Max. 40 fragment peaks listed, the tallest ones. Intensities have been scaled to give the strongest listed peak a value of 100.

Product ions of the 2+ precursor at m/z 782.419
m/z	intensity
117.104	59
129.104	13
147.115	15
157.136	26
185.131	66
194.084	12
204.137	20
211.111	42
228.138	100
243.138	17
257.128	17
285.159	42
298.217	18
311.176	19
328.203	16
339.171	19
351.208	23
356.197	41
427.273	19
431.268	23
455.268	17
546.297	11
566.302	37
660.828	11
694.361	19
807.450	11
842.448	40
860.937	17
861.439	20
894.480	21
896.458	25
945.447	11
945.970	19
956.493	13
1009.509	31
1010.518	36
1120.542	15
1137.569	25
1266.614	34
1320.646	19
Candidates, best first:
1. IAIEQDSLQSQFGK, 99%
Modifications: none | Elemental formula: C68H110N18O24 | Explained intensity: 39% | Backbone bonds with an ion: 11 of 13 | Order taken from the database: I1-A2, S10-Q11
Explained peaks: y1 (147.115), y2 (204.137), y3 (351.208), y5 (566.302), y6 (694.361), y7 (807.450), y8 (894.480), y9 (1009.509), y10 (1137.569), y11 (1266.614), b2 (185.131), b3 (298.217), y1-H2O (129.104), y10-NH3 (1120.542), a2 (157.136), y9 iso1 (1010.518)

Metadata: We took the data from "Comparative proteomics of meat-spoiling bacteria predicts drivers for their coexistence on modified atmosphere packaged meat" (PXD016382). Sample details: material: bacterial cells; medium: meat simulation medium; time: exponential growth phase. The digest was prepared with trypsin. Tandem mass spectra were obtained on Q Exactive HF-X by means of HCD fragmentation.